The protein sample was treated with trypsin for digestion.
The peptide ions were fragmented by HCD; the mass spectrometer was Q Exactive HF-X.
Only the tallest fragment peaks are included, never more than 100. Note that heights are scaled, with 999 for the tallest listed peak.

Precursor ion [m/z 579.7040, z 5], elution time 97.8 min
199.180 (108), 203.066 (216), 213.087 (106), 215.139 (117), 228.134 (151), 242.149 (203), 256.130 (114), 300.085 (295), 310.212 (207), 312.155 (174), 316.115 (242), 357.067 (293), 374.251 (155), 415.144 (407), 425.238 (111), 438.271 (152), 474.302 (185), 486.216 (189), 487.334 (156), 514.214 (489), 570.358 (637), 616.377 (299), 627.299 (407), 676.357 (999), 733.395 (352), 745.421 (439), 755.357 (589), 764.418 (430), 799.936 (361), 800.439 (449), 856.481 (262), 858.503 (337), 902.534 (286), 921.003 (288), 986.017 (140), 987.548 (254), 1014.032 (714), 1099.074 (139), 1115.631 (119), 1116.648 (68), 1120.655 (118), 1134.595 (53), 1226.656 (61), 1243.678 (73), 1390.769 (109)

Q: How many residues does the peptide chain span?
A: 26 residues in total.

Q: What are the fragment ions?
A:
y3 +KAR	374.251
y4 +L	487.334
y5 +E	616.377
y6 +E	745.421
y7 +L	858.503
y8 +E	987.548
y11 +FQK	1390.769
y12²⁺ +H	764.418
y13²⁺ +A	799.936
y14²⁺ +I	856.481
y15²⁺ +E	921.003
y17²⁺ +GE	1014.032
y17³⁺	676.357
y20²⁺ +AGI	1134.595
b2 +DS	203.066
b4 +DP	415.144
b5 +V	514.214
b6 +L	627.299
b8 +AG	755.357
b3-H2O	300.085
a5	486.216
int. DP	213.087
int. GIG	228.134
int. LAG	242.149
int. PVL	310.212
int. DPV	312.155
int. GEE	316.115
int. DPVL	425.238
int. PVLAG	438.271
y13²⁺ iso1	800.439

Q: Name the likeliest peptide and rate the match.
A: DSDPVLAGIGEEIAHFQKELEELKAR
How sure: almost certain, 99%

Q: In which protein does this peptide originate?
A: Nuclear pore complex protein Nup214 (Nup214, Q80U93), residues 692 to 717.